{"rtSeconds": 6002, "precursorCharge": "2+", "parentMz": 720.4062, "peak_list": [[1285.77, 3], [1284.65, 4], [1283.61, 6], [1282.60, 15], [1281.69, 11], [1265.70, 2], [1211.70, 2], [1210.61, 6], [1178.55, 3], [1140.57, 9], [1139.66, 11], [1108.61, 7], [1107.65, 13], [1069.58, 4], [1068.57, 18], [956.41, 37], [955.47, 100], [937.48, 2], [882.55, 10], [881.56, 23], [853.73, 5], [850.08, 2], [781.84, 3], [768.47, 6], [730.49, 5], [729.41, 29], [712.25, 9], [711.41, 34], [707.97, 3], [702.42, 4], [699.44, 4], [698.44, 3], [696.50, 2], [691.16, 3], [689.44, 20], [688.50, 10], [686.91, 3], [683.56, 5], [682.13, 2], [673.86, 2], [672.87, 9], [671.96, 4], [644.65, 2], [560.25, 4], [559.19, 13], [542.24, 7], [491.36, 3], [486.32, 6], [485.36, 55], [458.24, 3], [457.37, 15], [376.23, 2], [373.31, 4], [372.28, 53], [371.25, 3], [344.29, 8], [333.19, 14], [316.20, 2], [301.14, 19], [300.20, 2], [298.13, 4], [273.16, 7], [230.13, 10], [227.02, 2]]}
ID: (tmt)-AALPEGLPEASR
Assignment confidence: confident
PTMs: a TMT 6/10/11-plex tag on the N-terminus
Elemental formula: C60[13C]4H107N16[15N]O20
Intensity explained: 71%
Bond coverage: 9 of 11
From protein: Growth/differentiation factor 15 (GDF15, Q99988)
Location: 108-119
Species: Homo sapiens
Precursor neutral mass: 1438.798 Da
Ion assignments:
mz,ion
333.19,y_3 +ASR
559.19,y_5 +PE
729.41,y_7 +GL
955.47,y_9 +PE
1068.57,y_10 +L
1139.66,y_11 +A
301.14,b_1 +(tmt)-A
372.28,b_2 +A
485.36,b_3 +L
768.47,b_6 +PEG
881.56,b_7 +L
1107.65,b_9 +PE
1178.55,b_10 +A
1265.70,b_11 +S
316.20,y_3-NH3
542.24,y_5-NH3
937.48,y_9-H2O
273.16,a_1
344.29,a_2
457.37,a_3
683.56,a_5
373.31,b_2 13C
486.32,b_3 13C
560.25,y_5 13C
730.49,y_7 13C
882.55,b_7 13C
956.41,y_9 13C
1069.58,y_10 13C
1108.61,b_9 13C
1140.57,y_11 13C

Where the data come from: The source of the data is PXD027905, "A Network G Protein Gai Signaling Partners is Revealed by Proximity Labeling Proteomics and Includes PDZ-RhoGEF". Material from Homo sapiens was analysed. enzyme=trypsin. The instrument in this experiment was Orbitrap Fusion; ions were fragmented by CID. Fragments were measured at unit resolution, so match them within 0.5 m/z.